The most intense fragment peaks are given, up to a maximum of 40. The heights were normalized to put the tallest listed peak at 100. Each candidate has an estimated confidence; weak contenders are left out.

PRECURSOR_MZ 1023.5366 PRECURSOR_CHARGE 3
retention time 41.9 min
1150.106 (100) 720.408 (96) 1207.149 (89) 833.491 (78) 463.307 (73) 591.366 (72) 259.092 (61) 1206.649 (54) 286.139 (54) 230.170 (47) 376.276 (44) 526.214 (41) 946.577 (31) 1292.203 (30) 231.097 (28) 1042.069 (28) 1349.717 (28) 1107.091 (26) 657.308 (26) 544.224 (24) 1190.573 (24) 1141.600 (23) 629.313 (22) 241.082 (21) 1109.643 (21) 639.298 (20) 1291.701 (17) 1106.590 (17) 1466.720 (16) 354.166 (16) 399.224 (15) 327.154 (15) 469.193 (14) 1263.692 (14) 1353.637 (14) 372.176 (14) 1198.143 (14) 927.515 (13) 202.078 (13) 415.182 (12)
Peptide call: EELDGLISETQK(tmt)EEEYLLEQSK(tmt) [50%]; alternatively EELDGLISETQK(tmt)EEEYLIEQSK(tmt) [50%]
Annotation under the best match: y1 376.276, y2 463.307, y3 591.366, y4 720.408, y5 833.491, y6 946.577, y7 1109.643, y11(2+) 927.515, y13(2+) 1042.069, y14(2+) 1106.590, y15(2+) 1150.106, y16(2+) 1206.649, y18(2+) 1291.701, b2 259.092, b3 372.176, b5 544.224, b6 657.308, y9-H2O 1349.717, y15-NH3(2+) 1141.600, y16-NH3(2+) 1198.143, b2-H2O 241.082, b3-H2O 354.166, b4-H2O 469.193, b5-H2O 526.214, b6-H2O 639.298, a2 231.097, a6 629.313, internal-LDG 286.139, internal-LDGL 399.224, internal-ELDG 415.182, intact tag 230.170, y14(2+) isotope 1107.091, y16(2+) isotope 1207.149, y18(2+) isotope 1292.203

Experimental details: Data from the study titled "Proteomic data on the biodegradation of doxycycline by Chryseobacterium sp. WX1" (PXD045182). The sample originates from Chryseobacterium sp. P567. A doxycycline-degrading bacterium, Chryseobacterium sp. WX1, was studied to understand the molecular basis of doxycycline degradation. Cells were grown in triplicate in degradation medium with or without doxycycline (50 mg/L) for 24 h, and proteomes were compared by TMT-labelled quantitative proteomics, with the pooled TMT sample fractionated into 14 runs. Sample conditions: strain: WX1; material: cells; time: 24 h; medium: doxycycline degradation medium. Enzymatic digestion was performed using trypsin. How were the spectra acquired? On Orbitrap Exploris 480, using HCD.